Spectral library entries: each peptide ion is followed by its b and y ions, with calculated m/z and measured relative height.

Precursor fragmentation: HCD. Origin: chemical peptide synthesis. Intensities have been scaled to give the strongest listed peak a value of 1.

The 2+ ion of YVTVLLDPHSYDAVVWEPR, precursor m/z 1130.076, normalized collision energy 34
#1 175.1190; 0.29 [y1]
#2 263.1390; 0.58 [b2]
#3 272.1717; 1.00 [y2]
#4 364.1867; 0.55 [b3]
#5 401.2143; 0.06 [y3]
#6 463.2551; 0.11 [b4]
#7 576.3392; 0.06 [b5]
#8 587.2936; 0.18 [y4]
#9 686.3621; 0.13 [y5]
#10 728.3544; 0.06 [y12(2+)]
#11 785.4304; 0.05 [y6]
#12 856.4676; 0.55 [y7]
#13 971.4945; 0.08 [y8]
#14 1134.5579; 0.13 [y9]
#15 1221.5898; 0.35 [y10]
#16 1358.6488; 0.11 [y11]
#17 1455.7015; 0.82 [y12]
#18 1570.7285; 0.08 [y13]

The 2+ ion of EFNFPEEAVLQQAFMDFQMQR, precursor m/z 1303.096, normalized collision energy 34
#1 175.1190; 0.33 [y1]
#2 277.1183; 0.30 [b2]
#3 391.1612; 0.38 [b3]
#4 434.2180; 0.19 [y3]
#5 538.2296; 0.11 [b4]
#6 562.2766; 0.19 [y4]
#7 709.3450; 1.00 [y5]
#8 824.3719; 0.32 [y6]
#9 955.4124; 0.32 [y7]
#10 1102.4808; 0.43 [y8]
#11 1173.5179; 0.47 [y9]
#12 1301.5765; 0.31 [y10]
#13 1429.6351; 0.54 [y11]
#14 1542.7192; 0.72 [y12]
#15 1641.7876; 0.32 [y13]
#16 1712.8247; 0.18 [y14]

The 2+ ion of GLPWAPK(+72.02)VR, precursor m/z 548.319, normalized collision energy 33
#1 171.1128; 1.00 [b2]
#2 175.1190; 0.29 [y1]
#3 268.1656; 0.03 [b3]
#4 286.1818; 0.04 [y4(2+)]
#5 321.7003; 0.01 [y5(2+)]
#6 463.2664; 0.31 [y7(2+)]
#7 571.3562; 0.56 [y4]
#8 642.3933; 0.66 [y5]
#9 828.4727; 0.34 [y6]
#10 925.5254; 0.17 [y7]

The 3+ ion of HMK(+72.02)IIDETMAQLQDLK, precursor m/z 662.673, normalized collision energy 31
#1 147.1128; 0.30 [y1]
#2 235.1150; 0.04 [b3(2+)]
#3 260.1969; 0.32 [y2]
#4 269.1067; 0.14 [b2]
#5 291.6570; 0.06 [b4(2+)]
#6 348.1991; 0.05 [b5(2+)]
#7 375.2238; 0.36 [y3]
#8 405.7126; 0.08 [b6(2+)]
#9 408.2347; 0.09 [y7(2+)]
#10 469.2228; 0.35 [b3]
#11 473.7549; 0.02 [y8(2+)]
#12 503.2824; 0.26 [y4]
#13 520.7577; 0.10 [b8(2+)]
#14 524.2788; 0.02 [y9(2+)]
#15 582.3068; 0.57 [b4]
#16 588.8001; 0.03 [y10(2+)]
#17 616.3665; 0.45 [y5]
#18 621.7965; 0.07 [b10(2+)]
#19 695.3909; 0.45 [b5]
#20 702.8556; 0.03 [y12(2+)]
#21 744.4250; 0.34 [y6]
#22 810.4178; 0.32 [b6]
#23 815.4622; 1.00 [y7]
#24 920.4526; 0.01 [b15(2+)]
#25 939.4604; 0.50 [b7]
#26 946.5026; 0.25 [y8]
#27 1040.5081; 0.33 [b8]
#28 1047.5503; 0.10 [y9]
#29 1171.5486; 0.03 [b9]
#30 1176.5929; 0.09 [y10]
#31 1242.5857; 0.04 [b10]
#32 1291.6199; 0.04 [y11]
#33 1370.6443; 0.01 [b11]

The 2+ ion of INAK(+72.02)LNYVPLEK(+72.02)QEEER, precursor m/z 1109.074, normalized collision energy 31
#1 175.1190; 0.07 [y1]
#2 228.1343; 0.08 [b2]
#3 299.1714; 0.13 [b3]
#4 304.1616; 0.06 [y2]
#5 433.2041; 0.07 [y3]
#6 499.2875; 0.22 [b4]
#7 543.3031; 0.01 [b9(2+)]
#8 562.2467; 0.02 [y4]
#9 612.3715; 0.06 [b5]
#10 615.3041; 0.01 [y9(2+)]
#11 664.3665; 0.01 [b11(2+)]
#12 690.3053; 0.02 [y5]
#13 726.4145; 0.05 [b6]
#14 746.3699; 0.01 [y11(2+)]
#15 889.4778; 0.11 [b7]
#16 890.4214; 0.07 [y6]
#17 988.5462; 0.08 [b8]
#18 1019.4640; 0.06 [y7]
#19 1132.5481; 0.03 [y8]
#20 1229.6008; 1.00 [y9]
#21 1328.6692; 0.19 [y10]
#22 1491.7325; 0.11 [y11]
#23 1605.7755; 0.16 [y12]
#24 1718.8595; 0.07 [y13]
#25 1990.0128; 0.01 [y15]

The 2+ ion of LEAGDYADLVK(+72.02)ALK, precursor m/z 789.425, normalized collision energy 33
#1 147.1128; 0.15 [y1]
#2 243.1339; 1.00 [b2]
#3 260.1969; 0.07 [y2]
#4 314.1711; 0.12 [b3]
#5 331.2340; 0.14 [y3]
#6 486.2195; 0.07 [b5]
#7 531.3501; 0.36 [y4]
#8 630.4185; 0.17 [y5]
#9 743.5026; 0.11 [y6]
#10 858.5295; 0.27 [y7]
#11 929.5666; 0.44 [y8]
#12 1092.6299; 0.20 [y9]
#13 1207.6569; 0.11 [y10]
#14 1264.6783; 0.19 [y11]
#15 1335.7155; 0.30 [y12]

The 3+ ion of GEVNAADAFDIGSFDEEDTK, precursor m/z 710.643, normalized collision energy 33
#1 147.1128; 0.41 [y1]
#2 187.0713; 0.37 [b2]
#3 248.1605; 0.21 [y2]
#4 286.1397; 0.20 [b3]
#5 363.1874; 0.11 [y3]
#6 492.2300; 0.12 [y4]
#7 621.2726; 0.25 [y5]
#8 728.3210; 0.11 [b8]
#9 736.2996; 0.45 [y6]
#10 883.3680; 0.17 [y7]
#11 970.4000; 0.28 [y8]
#12 1027.4215; 1.00 [y9]

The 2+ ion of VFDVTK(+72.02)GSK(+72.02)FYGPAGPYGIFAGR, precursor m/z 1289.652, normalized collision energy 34
#1 175.1190; 0.45 [y1]
#2 232.1404; 0.25 [y2]
#3 247.1441; 0.12 [b2]
#4 362.1711; 0.42 [b3]
#5 450.2459; 0.31 [y4]
#6 620.3515; 0.14 [y6]
#7 880.4676; 0.16 [y8]
#8 937.4890; 0.32 [y9]
#9 1105.5789; 0.48 [y11]
#10 1106.5729; 0.22 [b9]
#11 1162.6003; 1.00 [y12]
#12 1325.6637; 0.63 [y13]
#13 1472.7321; 0.56 [y14]
#14 1473.7261; 0.45 [b12]
#15 1672.8481; 0.13 [y15]
#16 1816.9017; 0.37 [y17]

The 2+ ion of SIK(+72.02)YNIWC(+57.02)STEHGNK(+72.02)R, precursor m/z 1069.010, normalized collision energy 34
#1 175.1190; 0.51 [y1]
#2 401.2395; 1.00 [b3]
#3 489.2780; 0.30 [y3]
#4 546.2994; 0.55 [y4]
#5 683.3583; 0.58 [y5]
#6 1000.4807; 0.38 [y8]

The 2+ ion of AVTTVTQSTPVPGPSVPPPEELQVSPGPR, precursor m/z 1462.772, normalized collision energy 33
#1 171.1128; 0.02 [b2]
#2 175.1190; 0.02 [y1]
#3 373.2082; 0.05 [b4]
#4 426.2459; 0.09 [y4]
#5 472.2766; 0.05 [b5]
#6 513.2780; 0.12 [y5]
#7 573.3243; 0.05 [b6]
#8 612.3464; 0.02 [y6]
#9 701.3828; 0.02 [b7]
#10 740.4050; 0.03 [y7]
#11 788.4149; 0.03 [b8]
#12 853.4890; 0.02 [y8]
#13 920.4836; 0.06 [y18(2+)]
#14 982.5316; 0.02 [y9]
#15 1085.5837; 0.02 [b11]
#16 1208.6270; 0.06 [y11]
#17 1305.6797; 0.07 [y12]
#18 1402.7325; 1.00 [y13]
#19 1501.8009; 0.03 [y14]
#20 1588.8330; 0.02 [y15]
#21 1685.8857; 0.05 [y16]
#22 1839.9600; 0.36 [y18]

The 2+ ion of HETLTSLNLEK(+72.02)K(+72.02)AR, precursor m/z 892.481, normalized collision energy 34
#1 175.1190; 0.17 [y1]
#2 246.1561; 0.04 [y2]
#3 267.1088; 1.00 [b2]
#4 368.1565; 0.21 [b3]
#5 446.2722; 0.07 [y3]
#6 481.2405; 0.06 [b4]
#7 582.2882; 0.06 [b5]
#8 646.3882; 0.14 [y4]
#9 775.4308; 0.11 [y5]
#10 782.4043; 0.02 [b7]
#11 888.5149; 0.11 [y6]
#12 1002.5579; 0.23 [y7]
#13 1115.6418; 0.12 [y8]
#14 1202.6740; 0.37 [y9]
#15 1303.7216; 0.40 [y10]
#16 1416.8057; 0.24 [y11]
#17 1517.8534; 0.63 [y12]
#18 1646.8960; 0.20 [y13]

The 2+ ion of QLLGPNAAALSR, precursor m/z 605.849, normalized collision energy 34
#1 175.1190; 0.57 [y1]
#2 242.1499; 0.27 [b2]
#3 262.1510; 0.06 [y2]
#4 355.2340; 0.13 [b3]
#5 375.2350; 0.08 [y3]
#6 400.2247; 0.18 [y8(2+)]
#7 428.7354; 0.05 [y9(2+)]
#8 446.2722; 0.14 [y4]
#9 517.3093; 0.21 [y5]
#10 588.3464; 0.17 [y6]
#11 702.3893; 0.14 [y7]
#12 799.4421; 0.41 [y8]
#13 836.4625; 0.06 [b9]
#14 856.4636; 1.00 [y9]
#15 949.5466; 0.05 [b10]
#16 969.5476; 0.80 [y10]
#17 1082.6317; 0.04 [y11]

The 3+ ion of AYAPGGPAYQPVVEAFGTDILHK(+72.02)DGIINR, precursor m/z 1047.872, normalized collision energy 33
#1 175.1190; 0.16 [y1]
#2 235.1077; 0.53 [b2]
#3 289.1619; 0.12 [y2]
#4 306.1448; 0.12 [b3]
#5 402.2459; 0.16 [y3]
#6 403.1976; 0.02 [b4]
#7 460.2191; 0.21 [b5]
#8 512.7803; 0.23 [y8(2+)]
#9 515.3300; 0.04 [y4]
#10 517.2405; 0.11 [b6]
#11 569.3224; 0.07 [y9(2+)]
#12 572.3515; 1.00 [y5]
#13 614.2933; 0.08 [b7]
#14 625.8644; 0.07 [y10(2+)]
#15 683.3779; 0.03 [y11(2+)]
#16 685.3304; 0.03 [b8]
#17 687.3784; 0.36 [y6]
#18 733.9017; 0.04 [y12(2+)]
#19 762.4125; 0.09 [y13(2+)]
#20 835.9467; 0.12 [y14(2+)]
#21 848.3937; 0.02 [b9]
#22 871.4652; 0.16 [y15(2+)]
#23 887.4945; 0.54 [y7]
#24 935.9865; 0.11 [y16(2+)]
#25 985.5207; 0.16 [y17(2+)]
#26 1024.5535; 0.78 [y8]
#27 1035.0549; 0.05 [y18(2+)]
#28 1083.5813; 0.83 [y19(2+)]
#29 1137.6375; 0.41 [y9]
#30 1147.6106; 0.09 [y20(2+)]
#31 1229.1422; 0.06 [y21(2+)]
#32 1250.7216; 0.25 [y10]
#33 1264.6608; 0.02 [y22(2+)]
#34 1313.1873; 0.06 [y23(2+)]
#35 1341.6979; 0.02 [y24(2+)]
#36 1365.7485; 0.17 [y11]
#37 1370.2086; 0.03 [y25(2+)]
#38 1370.6844; 0.06 [b26(2+)]
#39 1418.7351; 0.07 [y26(2+)]
#40 1466.7961; 0.13 [y12]
#41 1523.8176; 0.43 [y13]
#42 1670.8860; 0.26 [y14]
#43 1741.9232; 0.18 [y15]
#44 1870.9657; 0.13 [y16]
#45 1970.0342; 0.08 [y17]

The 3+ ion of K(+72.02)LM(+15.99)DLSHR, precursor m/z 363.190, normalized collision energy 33
#1 156.5926; 0.12 [y2(2+)]
#2 175.1190; 0.61 [y1]
#3 200.1086; 0.06 [y3(2+)]
#4 231.1251; 0.06 [b3(2+)]
#5 256.6506; 0.07 [y4(2+)]
#6 312.1779; 0.36 [y2]
#7 314.1641; 0.04 [y5(2+)]
#8 314.2074; 0.23 [b2]
#9 387.6818; 0.04 [y6(2+)]
#10 399.2099; 1.00 [y3]
#11 444.2238; 0.01 [y7(2+)]
#12 461.2428; 0.14 [b3]
#13 512.2939; 0.28 [y4]
#14 576.2698; 0.12 [b4]
#15 627.3209; 0.42 [y5]
#16 774.3563; 0.06 [y6]